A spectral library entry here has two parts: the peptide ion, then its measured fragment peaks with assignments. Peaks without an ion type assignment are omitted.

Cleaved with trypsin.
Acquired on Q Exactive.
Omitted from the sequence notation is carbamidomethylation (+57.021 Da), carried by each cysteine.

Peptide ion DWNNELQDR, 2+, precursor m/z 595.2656
101.071 : 0.32 (Imm-Q)
102.055 : 0.09 (Imm-E)
159.092 : 0.30 (Imm-W)
175.119 : 0.68 (y1)
242.149 : 0.12 (internal-LQ)
274.118 : 1.00 (a2)
284.103 : 0.31 (b2-H2O)
302.114 : 0.41 (b2)
418.205 : 0.30 (y3)
531.286 : 0.48 (y4)
643.310 : 0.13 (y5-NH3)
660.329 : 0.30 (y5)
774.374 : 0.47 (y6)
871.385 : 0.43 (y7-NH3)
888.417 : 0.99 (y7)
Match confidence: almost certain, 99%

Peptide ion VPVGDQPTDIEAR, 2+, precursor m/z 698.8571
169.134 : 0.72 (a2)
175.120 : 0.08 (y1)
197.128 : 0.71 (b2)
246.157 : 0.25 (y2)
254.150 : 0.08 (internal-PVG)
296.198 : 0.05 (b3)
369.179 : 0.29 (internal-PVGD)
468.244 : 0.06 (b5)
488.285 : 0.26 (y4)
497.237 : 0.08 (internal-PVGDQ)
649.320 : 0.68 (y12 2+)
801.409 : 1.00 (y7)
912.445 : 0.08 (y8-NH3)
929.472 : 0.34 (y8)
1044.497 : 0.15 (y9)
1101.519 : 0.79 (y10)
1200.584 : 0.42 (y11)
Match confidence: almost certain, 99%

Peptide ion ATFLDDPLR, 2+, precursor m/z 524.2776
120.081 : 1.00 (Imm-F)
155.082 : 0.19 (b2-H2O)
175.119 : 0.38 (y1)
385.255 : 0.51 (y3)
500.281 : 0.15 (y4)
615.307 : 0.22 (y5)
728.391 : 0.24 (y6)
875.460 : 0.19 (y7)
Match confidence: almost certain, 99%

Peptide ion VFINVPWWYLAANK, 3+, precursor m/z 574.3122
120.081 : 0.65 (Imm-F)
129.102 : 0.29 (y1-H2O)
130.086 : 0.07 (y1-NH3)
136.076 : 0.38 (Imm-Y)
147.113 : 0.11 (y1)
159.092 : 1.00 (Imm-W)
197.129 : 0.06 (internal-VP)
219.149 : 0.30 (a2)
228.134 : 0.23 (internal-IN)
244.129 : 0.08 (y2-NH3)
247.144 : 0.23 (b2)
249.160 : 0.09 (internal-YL-CO)
256.143 : 0.12 (internal-PW-CO)
261.156 : 0.28 (y2)
277.157 : 0.08 (internal-YL)
284.139 : 0.28 (internal-PW)
322.155 : 0.07 (internal-WY-CO)
327.203 : 0.06 (internal-INV)
332.193 : 0.23 (y3)
348.191 : 0.07 (internal-YLA)
350.151 : 0.07 (internal-WY)
375.202 : 0.13 (internal-FIN)
403.231 : 0.33 (y4)
463.233 : 0.10 (internal-WYL)
470.216 : 0.11 (internal-PWW)
474.271 : 0.12 (b4)
516.315 : 0.29 (y5)
679.378 : 0.39 (y6)
865.457 : 0.17 (y7)
Match confidence: almost certain, 99%

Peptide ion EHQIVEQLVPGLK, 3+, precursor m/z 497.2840
101.071 : 0.19 (Imm-Q)
102.055 : 0.12 (a1)
110.072 : 0.12 (Imm-H)
129.102 : 0.31 (y1-H2O)
130.086 : 0.06 (y1-NH3)
147.113 : 0.24 (y1)
155.081 : 0.12 (internal-PG)
260.194 : 0.06 (y2)
267.109 : 0.11 (b2)
268.165 : 0.08 (internal-PGL)
377.154 : 0.12 (b3-H2O)
395.170 : 0.41 (b3)
414.271 : 1.00 (y4)
490.242 : 0.10 (b4-H2O)
508.249 : 0.38 (b4)
513.337 : 0.25 (y5)
607.322 : 0.10 (b5)
626.420 : 0.08 (y6)
864.409 : 0.07 (b7)
Match confidence: almost certain, 99%